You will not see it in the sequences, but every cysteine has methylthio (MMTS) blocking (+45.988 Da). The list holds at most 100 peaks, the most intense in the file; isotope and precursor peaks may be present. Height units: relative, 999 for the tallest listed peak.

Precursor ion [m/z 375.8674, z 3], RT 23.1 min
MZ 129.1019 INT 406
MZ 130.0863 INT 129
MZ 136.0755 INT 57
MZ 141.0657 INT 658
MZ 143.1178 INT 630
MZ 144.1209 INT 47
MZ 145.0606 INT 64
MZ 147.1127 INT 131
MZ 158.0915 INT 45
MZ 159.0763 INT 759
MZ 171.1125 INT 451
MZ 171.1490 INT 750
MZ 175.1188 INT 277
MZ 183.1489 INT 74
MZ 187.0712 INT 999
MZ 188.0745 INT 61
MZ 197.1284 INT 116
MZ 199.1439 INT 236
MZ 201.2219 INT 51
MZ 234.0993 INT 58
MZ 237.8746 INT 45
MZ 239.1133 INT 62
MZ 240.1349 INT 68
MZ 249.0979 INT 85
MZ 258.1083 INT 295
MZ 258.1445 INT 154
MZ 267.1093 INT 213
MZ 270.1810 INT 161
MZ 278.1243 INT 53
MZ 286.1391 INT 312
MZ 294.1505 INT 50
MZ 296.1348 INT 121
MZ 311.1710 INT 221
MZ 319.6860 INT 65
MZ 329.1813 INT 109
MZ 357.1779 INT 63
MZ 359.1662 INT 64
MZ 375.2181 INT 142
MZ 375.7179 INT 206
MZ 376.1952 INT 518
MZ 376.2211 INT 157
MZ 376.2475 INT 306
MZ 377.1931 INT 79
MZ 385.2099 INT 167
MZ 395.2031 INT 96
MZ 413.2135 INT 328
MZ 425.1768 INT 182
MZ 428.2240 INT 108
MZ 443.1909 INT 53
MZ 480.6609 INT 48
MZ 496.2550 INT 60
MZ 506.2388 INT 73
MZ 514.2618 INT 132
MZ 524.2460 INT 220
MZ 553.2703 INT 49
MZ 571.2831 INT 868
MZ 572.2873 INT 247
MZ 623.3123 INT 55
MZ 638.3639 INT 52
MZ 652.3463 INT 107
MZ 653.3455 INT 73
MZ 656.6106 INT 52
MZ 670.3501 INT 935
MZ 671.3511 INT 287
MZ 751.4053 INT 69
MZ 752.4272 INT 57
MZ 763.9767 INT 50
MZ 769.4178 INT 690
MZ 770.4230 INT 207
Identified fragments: 147.1127 = y1; 413.2135 = y3; 514.2618 = y4; 571.2831 = y5; 670.3501 = y6; 769.4178 = y7; 385.2099 = y7^2; 187.0712 = b2; 258.1083 = b3; 357.1779 = b4; 129.1019 = y1-H2O; 130.0863 = y1-NH3; 258.1445 = y2-H2O; 395.2031 = y3-H2O; 496.2550 = y4-H2O; 553.2703 = y5-H2O; 652.3463 = y6-H2O; 751.4053 = y7-H2O; 159.0763 = a2; 329.1813 = a4; 143.1178 = internal AV-CO; 171.1125 = internal AV; 171.1490 = internal VV-CO; 199.1439 = internal VV; 239.1133 = internal TH; 249.0979 = internal HE-H2O; 267.1093 = internal HE; 270.1810 = internal AVV; 278.1243 = internal GTH-H2O; 286.1391 = internal DAV; 296.1348 = internal GTH; 425.1768 = internal GTHE; 144.1209 = internal AV-CO iso1; 188.0745 = b2 iso1; 572.2873 = y5 iso1; 653.3455 = y6-H2O iso1; 671.3511 = y6 iso1; 770.4230 = y7 iso1
Candidates, best first:
* ADAVVVGTHEK [very strong, 99%]
Modifications: none
Formula: C48H80N14O17
Explained intensity: 72%
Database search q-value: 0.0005
Neutral mass: 1124.580 Da
Order taken from the database: A1-D2, H9-E10

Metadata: The sample under study is from Marchantia polymorpha. The sample was digested using trypsin. Fragmentation: HCD; instrument: Orbitrap Exploris 480.